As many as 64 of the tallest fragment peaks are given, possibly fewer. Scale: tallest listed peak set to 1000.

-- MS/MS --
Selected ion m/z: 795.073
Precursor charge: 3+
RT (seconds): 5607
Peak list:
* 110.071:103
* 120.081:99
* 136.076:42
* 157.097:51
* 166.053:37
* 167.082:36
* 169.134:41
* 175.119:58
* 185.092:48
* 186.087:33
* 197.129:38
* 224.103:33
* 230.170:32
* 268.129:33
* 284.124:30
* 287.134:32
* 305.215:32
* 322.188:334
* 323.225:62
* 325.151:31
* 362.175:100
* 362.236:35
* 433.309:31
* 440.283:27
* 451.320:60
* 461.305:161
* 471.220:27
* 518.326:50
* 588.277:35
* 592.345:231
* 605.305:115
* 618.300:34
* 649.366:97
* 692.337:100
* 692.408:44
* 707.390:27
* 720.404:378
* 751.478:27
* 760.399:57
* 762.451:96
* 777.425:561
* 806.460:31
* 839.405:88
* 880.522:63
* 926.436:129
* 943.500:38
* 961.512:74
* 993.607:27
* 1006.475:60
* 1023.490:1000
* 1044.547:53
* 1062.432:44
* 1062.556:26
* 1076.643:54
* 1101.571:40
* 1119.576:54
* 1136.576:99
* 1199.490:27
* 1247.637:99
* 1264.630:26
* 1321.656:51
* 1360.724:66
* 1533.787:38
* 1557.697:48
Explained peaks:
m/z 1023.490: y9
m/z 777.425: b5
m/z 720.404: b4
m/z 322.188: y2
m/z 592.345: b3
m/z 461.305: b2
m/z 926.436: y8
m/z 605.305: y5
m/z 692.337: y6
m/z 120.081: Imm-F
m/z 1247.637: b10
m/z 1136.576: y10
m/z 839.405: y7
m/z 961.512: b7
m/z 1360.724: b11
m/z 175.119: y1
m/z 760.399: b5-NH3
m/z 1119.576: b9
m/z 1044.547: b8-H2O
m/z 1321.656: y12
m/z 157.097: int. PS-CO
m/z 185.092: int. PS
m/z 692.408: a4
m/z 1101.571: b9-H2O
m/z 943.500: b7-H2O
m/z 167.082: int. PS-H2O
m/z 588.277: y5-NH3
m/z 362.236: b1
m/z 186.087: int. QG
m/z 287.134: int. TGQ
m/z 305.215: cleaved tag
m/z 433.309: a2
m/z 284.124: int. PAD
m/z 471.220: int. PSTGQ
m/z 1264.630: y11
m/z 1062.556: b8
Rank 1: (tmtpro)-GVMQGPSTGQLPSFSPADFR, probability 0.99
Modifications: a TMTpro tag on the N-terminus
Molecular formula: C99[13C]7H164N26[15N]2O32S
Theoretical neutral mass: 2382.1963 Da
Intensity explained: 76%
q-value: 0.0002
Neutral mass: 2382.197 Da

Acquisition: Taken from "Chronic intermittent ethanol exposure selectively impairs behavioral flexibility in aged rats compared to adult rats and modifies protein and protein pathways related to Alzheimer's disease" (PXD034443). Taxonomy: Rattus norvegicus. The sample: material: hippocampus; time: young adult (8 weeks old at start); tmt mix: ethanol gavage and water gavage rats; fraction: 7. The proteins had been digested by trypsin. Source instrument: Q Exactive HF.